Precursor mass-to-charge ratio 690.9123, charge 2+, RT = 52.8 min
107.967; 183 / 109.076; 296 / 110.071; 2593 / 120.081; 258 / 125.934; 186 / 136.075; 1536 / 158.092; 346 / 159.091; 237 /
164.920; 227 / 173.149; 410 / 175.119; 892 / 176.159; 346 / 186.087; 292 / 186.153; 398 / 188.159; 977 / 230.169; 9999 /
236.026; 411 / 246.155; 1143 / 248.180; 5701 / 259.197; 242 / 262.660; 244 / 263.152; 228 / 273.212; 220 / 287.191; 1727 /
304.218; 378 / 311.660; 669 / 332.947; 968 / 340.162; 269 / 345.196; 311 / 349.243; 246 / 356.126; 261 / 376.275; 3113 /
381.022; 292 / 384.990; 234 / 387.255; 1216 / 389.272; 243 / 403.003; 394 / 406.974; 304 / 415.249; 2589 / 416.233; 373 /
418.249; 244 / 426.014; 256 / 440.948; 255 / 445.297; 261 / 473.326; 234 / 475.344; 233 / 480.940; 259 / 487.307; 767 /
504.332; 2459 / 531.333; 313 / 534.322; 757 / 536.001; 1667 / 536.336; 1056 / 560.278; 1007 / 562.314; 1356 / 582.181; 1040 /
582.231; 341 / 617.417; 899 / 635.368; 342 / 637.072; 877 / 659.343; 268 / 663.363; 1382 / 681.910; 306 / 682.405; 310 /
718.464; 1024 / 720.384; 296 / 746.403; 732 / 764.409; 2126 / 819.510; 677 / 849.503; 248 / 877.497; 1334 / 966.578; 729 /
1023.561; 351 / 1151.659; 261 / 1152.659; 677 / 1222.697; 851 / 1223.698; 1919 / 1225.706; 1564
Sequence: [+229.1629]-GQFTTIQK[+229.1629], 99%
Modifications: a TMT 6/10/11-plex tag on the N-terminus and a TMT 6/10/11-plex tag on K8
Molecular formula: C57[13C]8H107N13[15N]2O17
Theoretical neutral mass: 1379.8178 Da
Bonds covered: 7 of 7
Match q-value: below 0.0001
Protein match: Mitochondrial ribonuclease P catalytic subunit (Prorp, Q8JZY4)
Species: Mus musculus
Neutral mass: 1379.810 Da
Order not shown by the fragments: none
Annotation: y1 +K[+229.1629] 376.275, y2 +Q 504.332, y3 +I 617.417, y4 +T 718.464, y5 +T 819.510, y6 +F 966.578, b1 +[+229.1629]-G 287.191, b2 +Q 415.249, b3 +F 562.314, b4 +T 663.363, b5 +T 764.409, b6 +I 877.497, y2-NH3 487.307, b5-H2O 746.403, a1 259.197, a2 387.255, a3 534.322, a4 635.368, a6 849.503, prec-H2O 2+ 681.910, prec-NH3 2+ 682.405, immonium F 120.081, cleaved tag 230.169

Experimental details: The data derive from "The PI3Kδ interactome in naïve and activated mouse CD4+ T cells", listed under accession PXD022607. The sample was prepared from Mus musculus. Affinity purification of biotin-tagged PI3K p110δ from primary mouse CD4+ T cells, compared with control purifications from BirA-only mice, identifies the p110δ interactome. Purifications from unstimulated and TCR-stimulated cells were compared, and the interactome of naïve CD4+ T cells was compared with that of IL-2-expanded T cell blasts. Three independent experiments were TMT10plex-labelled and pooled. The sample: material: CD4+ T cell blasts; extract: streptavidin affinity purification; mixed: p110δ-AviTag vs control pull-down, unstimulated vs TCR-stimulated. Protease: trypsin. Data were collected with HCD fragmentation on Q Exactive Plus.